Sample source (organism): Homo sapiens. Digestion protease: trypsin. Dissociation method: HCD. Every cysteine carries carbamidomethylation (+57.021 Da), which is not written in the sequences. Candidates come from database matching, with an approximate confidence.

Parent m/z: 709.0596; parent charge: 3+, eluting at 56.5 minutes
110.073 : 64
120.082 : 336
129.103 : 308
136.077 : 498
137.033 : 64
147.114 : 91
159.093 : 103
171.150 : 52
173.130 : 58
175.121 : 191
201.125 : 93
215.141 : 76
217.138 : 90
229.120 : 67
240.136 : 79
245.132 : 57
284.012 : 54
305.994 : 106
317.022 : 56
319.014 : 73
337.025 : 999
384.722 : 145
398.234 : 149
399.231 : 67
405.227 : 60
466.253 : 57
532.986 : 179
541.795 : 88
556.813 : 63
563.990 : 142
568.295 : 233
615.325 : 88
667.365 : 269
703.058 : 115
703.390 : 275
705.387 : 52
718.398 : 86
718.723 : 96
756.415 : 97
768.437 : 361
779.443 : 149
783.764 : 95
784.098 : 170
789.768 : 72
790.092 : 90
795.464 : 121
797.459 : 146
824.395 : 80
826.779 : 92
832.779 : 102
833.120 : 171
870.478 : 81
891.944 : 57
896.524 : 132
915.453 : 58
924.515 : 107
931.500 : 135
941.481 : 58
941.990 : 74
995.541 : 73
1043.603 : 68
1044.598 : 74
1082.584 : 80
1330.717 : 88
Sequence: LGERLVEVFSAEKVYMVR [99%]
Modifications: none; Elemental formula: C96H157N25O27S; Monoisotopic mass: 2124.1401 Da; Precursor error: +7.9 ppm; Share of listed intensity explained: 41%; Source protein: Calpain-6 (CAPN6, Q9Y6Q1); Taxon: Homo sapiens; Precursor neutral mass: 2124.157 Da
Fragment assignments:
110.073 : 64 unknown
120.082 : 336 F immonium
129.103 : 308 unknown
136.077 : 498 Y immonium
137.033 : 64 unknown
147.114 : 91 unknown
159.093 : 103 unknown
171.150 : 52 unknown
173.130 : 58 unknown
175.121 : 191 y1
201.125 : 93 unknown
215.141 : 76 unknown
217.138 : 90 unknown
229.120 : 67 unknown
240.136 : 79 unknown
245.132 : 57 unknown
284.012 : 54 unknown
305.994 : 106 unknown
317.022 : 56 unknown
319.014 : 73 unknown
337.025 : 999 unknown
384.722 : 145 unknown
398.234 : 149 y6++
399.231 : 67 b7++
405.227 : 60 y3
466.253 : 57 unknown
532.986 : 179 unknown
541.795 : 88 y9++
556.813 : 63 b10-H2O++
563.990 : 142 unknown
568.295 : 233 y4
615.325 : 88 y10++
667.365 : 269 y5
703.058 : 115 precursor-H2O+++
703.390 : 275 precursor-NH3+++
705.387 : 52 unknown
718.398 : 86 unknown
718.723 : 96 unknown
756.415 : 97 unknown
768.437 : 361 unknown
779.443 : 149 b14++
783.764 : 95 unknown
784.098 : 170 unknown
789.768 : 72 unknown
790.092 : 90 unknown
795.464 : 121 y6
797.459 : 146 b7
824.395 : 80 unknown
826.779 : 92 unknown
832.779 : 102 unknown
833.120 : 171 unknown
870.478 : 81 unknown
891.944 : 57 unknown
896.524 : 132 b8
915.453 : 58 unknown
924.515 : 107 y7
931.500 : 135 unknown
941.481 : 58 unknown
941.990 : 74 unknown
995.541 : 73 y8
1043.603 : 68 b9
1044.598 : 74 b9 isotope
1082.584 : 80 y9
1330.717 : 88 b12